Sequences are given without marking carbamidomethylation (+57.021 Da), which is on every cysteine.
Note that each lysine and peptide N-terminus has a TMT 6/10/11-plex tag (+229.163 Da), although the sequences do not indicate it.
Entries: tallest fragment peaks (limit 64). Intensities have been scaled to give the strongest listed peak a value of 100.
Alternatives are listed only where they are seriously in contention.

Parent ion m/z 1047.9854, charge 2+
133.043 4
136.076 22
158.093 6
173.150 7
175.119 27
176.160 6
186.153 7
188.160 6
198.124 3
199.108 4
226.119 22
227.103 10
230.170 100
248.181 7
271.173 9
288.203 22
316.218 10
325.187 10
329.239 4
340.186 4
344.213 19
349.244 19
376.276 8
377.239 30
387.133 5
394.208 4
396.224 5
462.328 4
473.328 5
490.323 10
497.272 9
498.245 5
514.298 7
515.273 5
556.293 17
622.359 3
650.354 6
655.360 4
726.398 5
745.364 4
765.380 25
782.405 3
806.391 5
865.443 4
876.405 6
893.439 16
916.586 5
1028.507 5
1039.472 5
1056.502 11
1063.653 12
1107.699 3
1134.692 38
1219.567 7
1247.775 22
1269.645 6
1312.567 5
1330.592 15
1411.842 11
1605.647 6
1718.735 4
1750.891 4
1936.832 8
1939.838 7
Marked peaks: y1 at 175.119, y2 at 288.203, y4 at 514.298, y6 at 745.364, y7 at 876.405, y8 at 1039.472, y10 at 1330.592, y12 at 1605.647, y13 at 1718.735, b1 at 377.239, b2 at 490.323, b3 at 650.354, b4 at 765.380, b5 at 893.439, b6 at 1056.502, b7 at 1219.567, y1-NH3 at 158.093, y2-NH3 at 271.173, y4-NH3 at 497.272, a1 at 349.244, a2 at 462.328, a3 at 622.359, a5 at 865.443, a6 at 1028.507, int. PE-CO at 199.108, int. PE at 227.103, int. PEL at 340.186, int. CPE at 387.133, imm. C(cam) at 133.043, imm. Y at 136.076, intact tag at 230.170
Candidates: {"FLCDQYYMACPELR": "almost certain"}
Modified residues: only the fixed ones
Molecular formula: C90[13C]4H140N21[15N]O26S3
Precursor mass error: -0.6 ppm
Backbone bonds with an ion: 11 of 13
Residues whose order the peaks leave open: A9-C10, P11-E12

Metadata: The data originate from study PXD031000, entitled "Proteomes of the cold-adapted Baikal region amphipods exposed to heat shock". The sample: organism: Eulimnogammarus cyaneus; material: whole body; mixed conditions: heat shock (24.6 °C, 24 h), control 6 °C before and after exposition, pooled reference. Digestion enzyme: trypsin. Instrument: Q Exactive. Fragment peaks have been charge-reduced to 1+ wherever their charge could be determined.